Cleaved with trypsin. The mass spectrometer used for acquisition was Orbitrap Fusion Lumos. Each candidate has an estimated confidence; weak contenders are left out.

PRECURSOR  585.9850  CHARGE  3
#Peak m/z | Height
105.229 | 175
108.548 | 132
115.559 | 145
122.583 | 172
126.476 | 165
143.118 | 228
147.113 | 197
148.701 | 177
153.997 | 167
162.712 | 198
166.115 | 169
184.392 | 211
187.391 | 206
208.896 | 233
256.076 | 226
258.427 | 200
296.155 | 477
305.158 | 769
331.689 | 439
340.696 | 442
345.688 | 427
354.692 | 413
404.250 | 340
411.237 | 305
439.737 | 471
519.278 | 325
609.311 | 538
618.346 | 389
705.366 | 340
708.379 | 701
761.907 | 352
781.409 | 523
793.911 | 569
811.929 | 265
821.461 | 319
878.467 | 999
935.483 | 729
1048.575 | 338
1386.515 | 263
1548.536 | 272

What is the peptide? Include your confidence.
VREHSVLGPYVDGLSK (firm)

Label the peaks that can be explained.
147.11 y1; 404.25 y4; 519.28 y5; 618.35 y6; 781.41 y7; 439.74 y8^2+; 935.48 y9; 1048.58 y10; 609.31 b5; 305.16 b5^2+; 708.38 b6; 354.69 b6^2+; 821.46 b7; 411.24 b7^2+; 705.37 b13^2+; 761.91 b14^2+; 296.16 b5-H2O^2+; 345.69 b6-H2O^2+